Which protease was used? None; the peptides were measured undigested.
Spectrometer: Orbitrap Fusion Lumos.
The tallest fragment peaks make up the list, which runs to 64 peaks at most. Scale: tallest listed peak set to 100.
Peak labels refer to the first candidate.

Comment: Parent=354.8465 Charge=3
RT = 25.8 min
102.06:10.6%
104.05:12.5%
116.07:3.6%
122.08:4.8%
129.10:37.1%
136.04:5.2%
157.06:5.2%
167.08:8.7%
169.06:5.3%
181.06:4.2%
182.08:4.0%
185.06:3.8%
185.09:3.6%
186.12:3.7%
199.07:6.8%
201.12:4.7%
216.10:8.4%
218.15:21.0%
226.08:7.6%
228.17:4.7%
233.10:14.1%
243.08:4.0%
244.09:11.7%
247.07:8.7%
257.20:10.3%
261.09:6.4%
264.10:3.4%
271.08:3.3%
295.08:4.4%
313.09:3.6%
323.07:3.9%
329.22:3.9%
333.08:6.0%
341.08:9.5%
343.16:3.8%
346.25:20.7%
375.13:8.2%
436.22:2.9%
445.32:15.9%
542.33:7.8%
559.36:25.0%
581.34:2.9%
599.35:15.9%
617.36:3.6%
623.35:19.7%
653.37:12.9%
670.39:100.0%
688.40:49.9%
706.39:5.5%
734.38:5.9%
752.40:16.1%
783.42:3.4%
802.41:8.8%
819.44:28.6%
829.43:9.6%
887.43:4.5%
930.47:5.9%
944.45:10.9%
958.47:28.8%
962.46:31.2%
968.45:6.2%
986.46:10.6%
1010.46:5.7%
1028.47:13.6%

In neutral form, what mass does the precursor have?
1061.518 Da, calculated as (m/z − 1.00728) × 3.

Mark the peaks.
218.15 -> y2 | 346.25 -> y3 | 445.32 -> y4 | 559.36 -> y5 | 688.40 -> y6 | 819.44 -> y7 | 244.09 -> b2 | 375.13 -> b3 | 201.12 -> y2-NH3 | 329.22 -> y3-NH3 | 542.33 -> y5-NH3 | 670.39 -> y6-H2O | 802.41 -> y7-NH3 | 930.47 -> y8-H2O | 226.08 -> b2-H2O | 216.10 -> a2 | 228.17 -> internal VK | 233.10 -> internal EM-CO | 243.08 -> internal EM-H2O | 257.20 -> internal KK | 261.09 -> internal EM | 343.16 -> internal ENV | 102.06 -> immonium E | 104.05 -> immonium M

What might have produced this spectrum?
1) NEMENVKKA [0.99]

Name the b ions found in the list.
b2 and b3.